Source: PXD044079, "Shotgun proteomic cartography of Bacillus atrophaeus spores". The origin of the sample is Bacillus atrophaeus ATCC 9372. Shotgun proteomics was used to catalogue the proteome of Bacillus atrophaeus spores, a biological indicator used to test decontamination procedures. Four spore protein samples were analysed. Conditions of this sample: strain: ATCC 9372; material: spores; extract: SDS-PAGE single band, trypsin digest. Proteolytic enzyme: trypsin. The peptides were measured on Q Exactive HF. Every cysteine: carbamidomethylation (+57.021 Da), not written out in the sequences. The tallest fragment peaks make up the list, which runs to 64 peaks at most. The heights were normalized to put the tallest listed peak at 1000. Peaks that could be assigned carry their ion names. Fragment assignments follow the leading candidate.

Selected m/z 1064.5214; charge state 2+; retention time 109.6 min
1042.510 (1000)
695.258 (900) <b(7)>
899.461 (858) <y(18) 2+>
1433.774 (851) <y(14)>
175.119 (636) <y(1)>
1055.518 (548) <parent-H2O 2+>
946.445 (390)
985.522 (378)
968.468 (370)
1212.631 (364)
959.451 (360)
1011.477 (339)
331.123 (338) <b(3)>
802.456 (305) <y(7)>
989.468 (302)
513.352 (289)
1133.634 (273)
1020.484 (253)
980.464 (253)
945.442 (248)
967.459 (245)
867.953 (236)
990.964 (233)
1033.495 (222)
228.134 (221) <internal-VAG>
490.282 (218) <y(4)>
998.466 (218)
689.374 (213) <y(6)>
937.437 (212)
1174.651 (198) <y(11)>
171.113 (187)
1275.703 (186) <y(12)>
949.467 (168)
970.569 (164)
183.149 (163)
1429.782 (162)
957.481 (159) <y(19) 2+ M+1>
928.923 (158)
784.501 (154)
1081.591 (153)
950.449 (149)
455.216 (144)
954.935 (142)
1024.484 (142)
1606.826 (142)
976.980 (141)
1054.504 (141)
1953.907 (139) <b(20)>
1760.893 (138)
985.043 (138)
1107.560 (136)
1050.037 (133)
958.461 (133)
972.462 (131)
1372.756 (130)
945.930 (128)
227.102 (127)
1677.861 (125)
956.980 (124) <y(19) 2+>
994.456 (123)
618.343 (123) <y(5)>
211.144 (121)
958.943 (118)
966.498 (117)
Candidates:
1. TNDVAGDGTTTATVLAQAMIR, carrying a sodium ion in place of a proton (+21.982 Da) at an undetermined site (0.90)
Source protein: Chaperonin GroEL (groEL, A0ABM5LTA9)
Organism: Bacillus atrophaeus
Measured neutral mass: 2127.028 Da